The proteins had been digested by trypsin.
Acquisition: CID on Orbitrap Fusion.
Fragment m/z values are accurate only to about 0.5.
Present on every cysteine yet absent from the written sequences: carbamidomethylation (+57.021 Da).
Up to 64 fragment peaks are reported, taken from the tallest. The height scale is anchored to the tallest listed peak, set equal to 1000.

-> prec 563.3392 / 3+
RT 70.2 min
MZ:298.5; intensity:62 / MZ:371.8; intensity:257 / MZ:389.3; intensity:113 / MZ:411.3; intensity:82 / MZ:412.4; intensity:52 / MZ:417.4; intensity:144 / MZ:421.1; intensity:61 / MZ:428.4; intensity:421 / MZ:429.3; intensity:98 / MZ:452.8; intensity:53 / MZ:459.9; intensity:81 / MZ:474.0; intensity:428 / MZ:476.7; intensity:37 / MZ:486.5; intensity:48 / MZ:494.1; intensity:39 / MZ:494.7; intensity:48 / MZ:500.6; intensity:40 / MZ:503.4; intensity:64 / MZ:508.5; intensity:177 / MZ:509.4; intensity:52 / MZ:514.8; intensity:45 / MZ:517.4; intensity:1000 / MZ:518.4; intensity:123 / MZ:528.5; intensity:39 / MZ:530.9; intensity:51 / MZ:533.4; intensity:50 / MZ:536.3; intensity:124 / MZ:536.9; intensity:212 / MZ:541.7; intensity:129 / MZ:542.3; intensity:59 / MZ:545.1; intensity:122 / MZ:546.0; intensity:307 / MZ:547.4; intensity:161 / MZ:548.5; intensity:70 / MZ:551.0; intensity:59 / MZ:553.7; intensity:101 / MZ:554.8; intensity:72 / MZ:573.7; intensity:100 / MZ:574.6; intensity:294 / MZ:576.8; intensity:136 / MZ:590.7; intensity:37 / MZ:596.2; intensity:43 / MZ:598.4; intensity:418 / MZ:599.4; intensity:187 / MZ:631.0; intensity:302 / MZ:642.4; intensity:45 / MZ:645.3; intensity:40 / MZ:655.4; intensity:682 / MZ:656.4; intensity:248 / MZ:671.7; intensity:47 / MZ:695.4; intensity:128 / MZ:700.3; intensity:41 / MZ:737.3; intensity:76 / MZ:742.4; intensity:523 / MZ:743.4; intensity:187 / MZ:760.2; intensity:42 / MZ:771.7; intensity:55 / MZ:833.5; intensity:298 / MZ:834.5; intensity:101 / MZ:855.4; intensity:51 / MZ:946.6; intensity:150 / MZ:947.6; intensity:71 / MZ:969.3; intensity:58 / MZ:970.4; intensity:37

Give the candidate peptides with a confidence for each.
FKLFPAEISGGIPALK, almost certain

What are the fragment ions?
mz,ion
371.8,y8^2+
389.3,b3
411.3,y4-17
417.4,b7^2+
428.4,y4
429.3,y4 isotope
474.0,b8^2+
517.4,b9^2+
528.5,y11^2+
536.3,b4
536.9,b10-18^2+
546.0,b10^2+
574.6,b11^2+
576.8,y12^2+
598.4,y6
599.4,y6 isotope
631.0,b12^2+
655.4,y7
656.4,y7 isotope
742.4,y8
743.4,y8 isotope
833.5,b7
834.5,b7 isotope
946.6,b8
947.6,b8 isotope